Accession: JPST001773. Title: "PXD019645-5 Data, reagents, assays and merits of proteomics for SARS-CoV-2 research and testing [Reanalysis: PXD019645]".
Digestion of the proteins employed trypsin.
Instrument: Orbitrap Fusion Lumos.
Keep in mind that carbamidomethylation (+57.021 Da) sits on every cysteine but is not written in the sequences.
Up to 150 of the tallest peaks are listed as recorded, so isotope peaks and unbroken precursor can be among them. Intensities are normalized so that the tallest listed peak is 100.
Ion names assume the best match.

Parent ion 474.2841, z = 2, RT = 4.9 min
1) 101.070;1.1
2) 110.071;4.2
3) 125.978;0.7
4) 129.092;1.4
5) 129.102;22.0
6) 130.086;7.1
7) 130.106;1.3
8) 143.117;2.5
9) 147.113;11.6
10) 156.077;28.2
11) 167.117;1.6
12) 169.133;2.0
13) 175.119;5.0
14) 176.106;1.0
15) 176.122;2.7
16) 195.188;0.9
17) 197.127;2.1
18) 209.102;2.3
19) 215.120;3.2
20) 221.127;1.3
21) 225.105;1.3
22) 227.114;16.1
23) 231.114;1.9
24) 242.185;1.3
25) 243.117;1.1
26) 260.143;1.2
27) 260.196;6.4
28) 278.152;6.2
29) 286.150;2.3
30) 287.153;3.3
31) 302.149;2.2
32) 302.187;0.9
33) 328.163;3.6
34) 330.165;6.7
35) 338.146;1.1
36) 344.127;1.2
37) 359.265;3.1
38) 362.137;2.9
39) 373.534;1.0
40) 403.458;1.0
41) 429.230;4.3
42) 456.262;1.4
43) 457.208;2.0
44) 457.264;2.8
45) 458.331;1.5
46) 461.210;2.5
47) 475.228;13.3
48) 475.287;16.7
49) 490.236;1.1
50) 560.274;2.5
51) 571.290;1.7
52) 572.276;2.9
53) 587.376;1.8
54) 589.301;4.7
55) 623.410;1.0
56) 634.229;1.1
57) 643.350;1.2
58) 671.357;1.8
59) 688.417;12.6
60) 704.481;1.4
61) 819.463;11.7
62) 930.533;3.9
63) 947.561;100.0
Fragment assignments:
- 147.113: y1
- 260.196: y2
- 359.265: y3
- 458.331: y4
- 587.376: y5
- 688.417: y6
- 819.463: y7
- 260.143: b2
- 490.236: b4
- 589.301: b5
- 129.102: y1-H2O
- 130.086: y1-NH3
- 242.185: y2-H2O
- 243.117: b2-NH3
- 571.290: b5-H2O
- 572.276: b5-NH3
- 286.150: b5-H2O²⁺
- 947.561: precursor
- 330.165: internal TEV
- 344.127: internal MTE-H2O
- 362.137: internal MTE
- 130.106: y1-H2O iso1
Sequence: KMTEVVLK (confident, 99%)
Modifications: none; Theoretical neutral mass: 946.5521 Da; Intensity explained: 57%; Backbone bonds with an ion: 7 of 7; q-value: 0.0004; Measured neutral mass: 946.554 Da; Order taken from the database: none